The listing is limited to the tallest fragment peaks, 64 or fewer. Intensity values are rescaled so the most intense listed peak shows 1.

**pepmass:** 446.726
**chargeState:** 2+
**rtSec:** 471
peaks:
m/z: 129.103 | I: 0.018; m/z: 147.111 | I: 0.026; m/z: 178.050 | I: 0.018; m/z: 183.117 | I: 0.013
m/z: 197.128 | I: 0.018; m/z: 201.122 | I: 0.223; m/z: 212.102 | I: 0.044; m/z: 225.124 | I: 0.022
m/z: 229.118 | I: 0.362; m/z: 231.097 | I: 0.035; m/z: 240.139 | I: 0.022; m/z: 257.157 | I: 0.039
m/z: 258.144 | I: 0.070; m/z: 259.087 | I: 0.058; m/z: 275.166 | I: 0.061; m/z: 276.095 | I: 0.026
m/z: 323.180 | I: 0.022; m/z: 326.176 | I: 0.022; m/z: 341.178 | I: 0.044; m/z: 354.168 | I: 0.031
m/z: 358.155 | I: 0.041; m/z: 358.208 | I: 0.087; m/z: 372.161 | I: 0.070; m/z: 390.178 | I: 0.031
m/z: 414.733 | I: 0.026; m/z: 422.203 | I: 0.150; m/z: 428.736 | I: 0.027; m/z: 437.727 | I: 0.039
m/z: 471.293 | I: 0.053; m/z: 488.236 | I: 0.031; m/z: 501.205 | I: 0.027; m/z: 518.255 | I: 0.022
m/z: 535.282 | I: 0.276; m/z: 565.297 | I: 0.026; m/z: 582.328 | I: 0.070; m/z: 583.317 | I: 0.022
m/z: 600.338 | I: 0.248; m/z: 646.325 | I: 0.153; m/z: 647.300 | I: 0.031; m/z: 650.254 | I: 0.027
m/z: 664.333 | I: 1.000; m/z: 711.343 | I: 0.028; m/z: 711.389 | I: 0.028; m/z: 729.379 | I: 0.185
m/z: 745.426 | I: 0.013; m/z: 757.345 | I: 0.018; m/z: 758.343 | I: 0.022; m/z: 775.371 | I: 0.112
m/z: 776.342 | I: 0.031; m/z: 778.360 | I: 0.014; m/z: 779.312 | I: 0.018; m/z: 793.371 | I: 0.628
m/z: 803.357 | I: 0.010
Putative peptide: VEEIM[Oxidation]QK (confidence 99%)
Modified residues: oxidation on M5
Formula: C37H65N9O14S
Theoretical neutral mass: 891.4372 Da
Bond coverage: 6 of 6
Protein match: Protein phosphatase 1B (Ppm1b, P36993)
Position in protein: 320-326
Species: Mus musculus
Observed mass: 891.437 Da
Assignments: y1 at 147.111 | a2 at 201.122 | b2 at 229.118 | int(EE-CO) at 231.097 | y2-H2O at 257.157 | y2-NH3 at 258.144 | int(EE) at 259.087 | y2 at 275.166 | b3 at 358.155 | y3 at 422.203 | precursor-H2O 2+ at 437.727 | y4-NH3 at 518.255 | y4 at 535.282 | y5-H2O at 646.325 | y5-NH3 at 647.300 | y5 at 664.333 | y6-H2O at 775.371 | y6-NH3 at 776.342 | y6 at 793.371

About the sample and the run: The origin of the sample is Mus musculus. Protease: trypsin. MS instrument: TripleTOF 5600.